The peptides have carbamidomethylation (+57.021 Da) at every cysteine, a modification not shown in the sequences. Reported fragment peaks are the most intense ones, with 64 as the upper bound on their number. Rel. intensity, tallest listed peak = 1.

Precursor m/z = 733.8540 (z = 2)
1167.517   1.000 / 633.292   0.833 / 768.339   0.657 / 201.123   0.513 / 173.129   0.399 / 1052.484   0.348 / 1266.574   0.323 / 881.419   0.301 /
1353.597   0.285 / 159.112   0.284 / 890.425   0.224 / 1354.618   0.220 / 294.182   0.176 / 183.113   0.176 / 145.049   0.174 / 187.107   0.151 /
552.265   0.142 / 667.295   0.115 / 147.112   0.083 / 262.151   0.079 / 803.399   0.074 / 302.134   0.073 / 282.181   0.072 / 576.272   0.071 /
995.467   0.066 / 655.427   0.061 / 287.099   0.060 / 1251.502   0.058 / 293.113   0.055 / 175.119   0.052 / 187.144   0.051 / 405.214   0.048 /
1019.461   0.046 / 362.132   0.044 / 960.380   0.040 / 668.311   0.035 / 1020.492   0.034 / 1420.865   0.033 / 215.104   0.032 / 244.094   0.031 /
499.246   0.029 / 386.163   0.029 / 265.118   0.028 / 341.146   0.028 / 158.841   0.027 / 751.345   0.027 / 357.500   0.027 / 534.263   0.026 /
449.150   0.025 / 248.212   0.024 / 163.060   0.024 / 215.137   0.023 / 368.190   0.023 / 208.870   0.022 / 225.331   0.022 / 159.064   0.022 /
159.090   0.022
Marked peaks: [(147.112, "y(1) +K"), (294.182, "y(2) +F"), (552.265, "y(4) +EE"), (667.295, "y(5) +D"), (768.339, "y(6) +T"), (881.419, "y(7) +L"), (995.467, "y(8) +N"), (1052.484, "y(9) +G"), (1167.517, "y(10) +D"), (1266.574, "y(11) +V"), (1353.597, "y(12) +S"), (201.123, "b(2) +IS"), (405.214, "y(3)-H2O"), (534.263, "y(4)-H2O"), (668.311, "y(12)-H2O++"), (183.113, "b(2)-H2O"), (282.181, "b(3)-H2O"), (173.129, "a(2)"), (159.112, "internal SV-CO"), (187.107, "internal SV"), (187.144, "internal LT-CO"), (215.104, "internal VD"), (215.137, "internal LT"), (287.099, "internal DGN"), (302.134, "internal SVD"), (386.163, "internal VDGN")]
Peptide candidates:
1. ISVDGNLTDEEFK (0.99)
Explained intensity: 69%
From protein: Myosin-3 (myo-3, P12844)
Location: 758-770
Species: Caenorhabditis elegans
Neutral mass: 1465.693 Da

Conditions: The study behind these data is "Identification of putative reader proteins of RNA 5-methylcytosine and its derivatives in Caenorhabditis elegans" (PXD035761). This sample is of Caenorhabditis elegans origin. Sample conditions: material: whole worm lysate, RNA bait pulldown; time: gravid adult; medium: NGM plates with E. coli HB101. Enzyme used for proteolysis: trypsin. The instrument was Q Exactive. Processing: isotope clusters collapsed and converted to charge 1; other peaks left as measured.